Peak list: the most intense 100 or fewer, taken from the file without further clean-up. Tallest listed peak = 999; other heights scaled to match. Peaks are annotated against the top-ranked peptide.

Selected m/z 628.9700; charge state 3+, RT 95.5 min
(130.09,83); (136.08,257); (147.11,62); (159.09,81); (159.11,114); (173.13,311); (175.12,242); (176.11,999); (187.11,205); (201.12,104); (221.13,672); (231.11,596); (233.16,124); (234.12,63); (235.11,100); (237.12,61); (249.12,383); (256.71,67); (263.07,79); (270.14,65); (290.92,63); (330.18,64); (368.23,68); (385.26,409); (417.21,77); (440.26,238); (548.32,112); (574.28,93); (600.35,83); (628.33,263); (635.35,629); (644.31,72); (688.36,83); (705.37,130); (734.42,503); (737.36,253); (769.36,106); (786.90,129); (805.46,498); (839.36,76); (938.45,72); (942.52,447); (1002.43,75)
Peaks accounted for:
* 221.13 = a2
* 635.35 = y5
* 231.11 = b2-H2O
* 734.42 = y6
* 805.46 = y7
* 942.52 = y8
* 385.26 = y3
* 249.12 = b2
* 173.13 = int(TV-CO)
* 136.08 = immonium Y
* 737.36 = y13-CH4SO²⁺
* 175.12 = y1
* 187.11 = int(VS)
* 159.11 = int(VS-CO)
* 548.32 = y4
* 769.36 = y13²⁺
* 201.12 = int(TV)
* 263.07 = int(DM(+15.99))
* 417.21 = b4-H2O
* 368.23 = y3-NH3
* 330.18 = b3-H2O
Candidate: FTVSVDM(+15.99)M(+15.99)HAVSYPLR
How sure: 0.99
Mods: oxidation on M7 and oxidation on M8 | Elemental formula: C83H129N21O25S2 | Mass error: -1.5 ppm | Share of listed intensity explained: 66% | Bonds covered: 9 of 15 | Order not fixed by the main ion series: F1-T2, S4-M8, P14-L15

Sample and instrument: Proteolytic enzyme: trypsin. The experiment used Q Exactive Plus as its mass spectrometer.